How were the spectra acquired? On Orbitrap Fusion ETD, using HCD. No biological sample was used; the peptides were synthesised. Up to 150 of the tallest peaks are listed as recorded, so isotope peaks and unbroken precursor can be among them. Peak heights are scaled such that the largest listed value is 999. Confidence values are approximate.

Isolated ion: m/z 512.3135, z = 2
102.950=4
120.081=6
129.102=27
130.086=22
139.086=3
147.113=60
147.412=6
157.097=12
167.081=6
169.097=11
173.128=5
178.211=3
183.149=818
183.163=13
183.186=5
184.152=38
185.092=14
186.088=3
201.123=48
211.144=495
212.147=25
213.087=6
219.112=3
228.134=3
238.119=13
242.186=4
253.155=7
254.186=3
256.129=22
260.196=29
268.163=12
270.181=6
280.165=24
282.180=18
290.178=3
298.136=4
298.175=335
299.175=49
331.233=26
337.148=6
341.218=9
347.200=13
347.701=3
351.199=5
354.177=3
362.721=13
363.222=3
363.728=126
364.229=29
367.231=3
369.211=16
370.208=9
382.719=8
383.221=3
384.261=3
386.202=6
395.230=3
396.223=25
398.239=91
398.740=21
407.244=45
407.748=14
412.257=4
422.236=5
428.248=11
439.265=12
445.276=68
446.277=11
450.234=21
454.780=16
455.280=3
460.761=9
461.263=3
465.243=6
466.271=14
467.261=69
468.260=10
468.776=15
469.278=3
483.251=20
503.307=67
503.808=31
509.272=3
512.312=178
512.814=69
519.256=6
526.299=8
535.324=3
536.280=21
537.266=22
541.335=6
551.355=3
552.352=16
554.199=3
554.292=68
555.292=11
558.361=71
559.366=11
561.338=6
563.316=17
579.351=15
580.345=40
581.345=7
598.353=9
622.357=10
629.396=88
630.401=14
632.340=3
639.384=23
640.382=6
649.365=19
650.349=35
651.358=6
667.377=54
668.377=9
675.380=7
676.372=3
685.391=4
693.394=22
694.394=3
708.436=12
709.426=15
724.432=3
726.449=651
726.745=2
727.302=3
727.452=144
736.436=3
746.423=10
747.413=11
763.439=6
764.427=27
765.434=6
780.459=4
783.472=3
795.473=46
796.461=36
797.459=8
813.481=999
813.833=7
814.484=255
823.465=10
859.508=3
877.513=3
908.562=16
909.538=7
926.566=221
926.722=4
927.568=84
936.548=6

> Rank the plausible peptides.
PLSPALNALK (almost certain)

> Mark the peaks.
mz,ion
129.102,y1-H2O
130.086,y1-NH3
147.113,y1
157.097,internal-SP-CO
167.081,internal-SP-H2O
169.097,internal-PA
173.128,internal-LS-CO
183.149,a2
184.152,a2 13C
185.092,internal-SP
186.088,internal-NA
201.123,internal-LS
211.144,b2
212.147,b2 13C
228.134,internal-LN
238.119,internal-SPA-H2O
242.186,y2-H2O
256.129,internal-SPA
260.196,y2
270.181,a3
280.165,b3-H2O
282.180,internal-PAL
298.175,b3
299.175,internal-ALN
331.233,y3
363.728,y7++
364.229,y7++ 13C
367.231,a4
369.211,internal-LSPA
370.208,internal-ALNA
395.230,b4
396.223,internal-PALN
398.239,y8-H2O++
398.740,y8-H2O++ 13C
407.244,y8++
407.748,y8++ 13C
412.257,internal-LNAL
428.248,y4-NH3
445.276,y4
446.277,y4 13C
454.780,y9-H2O++
455.280,y9-H2O++ 13C
467.261,internal-PALNA
468.260,internal-PALNA 13C
503.307,precursor-H2O++
503.808,precursor-H2O++ 13C
512.312,precursor++
512.814,precursor++ 13C
541.335,y5-NH3
551.355,a6
558.361,y5
559.366,y5 13C
561.338,b6-H2O
579.351,b6
580.345,internal-PALNAL
581.345,internal-PALNAL 13C
629.396,y6
630.401,y6 13C
675.380,b7-H2O
676.372,b7-H2O 13C
693.394,b7
694.394,b7 13C
709.426,y7-NH3
726.449,y7
727.452,y7 13C
736.436,a8
746.423,b8-H2O
764.427,b8
765.434,b8 13C
795.473,y8-H2O
796.461,y8-NH3
797.459,y8-NH3 13C
813.481,y8
814.484,y8 13C
859.508,b9-H2O
877.513,b9
908.562,y9-H2O
909.538,y9-NH3
926.566,y9
927.568,y9 13C

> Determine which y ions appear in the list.
y1, y2, y3, y4, y5, y6, y7, y8 and y9.

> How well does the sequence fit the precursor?
Error in ppm: 0.0 (calculated m/z 512.3135).

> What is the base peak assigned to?
The ion observed at m/z 813.481 is y8. It represents the last 8 residues (SPALNALK), charge 1+.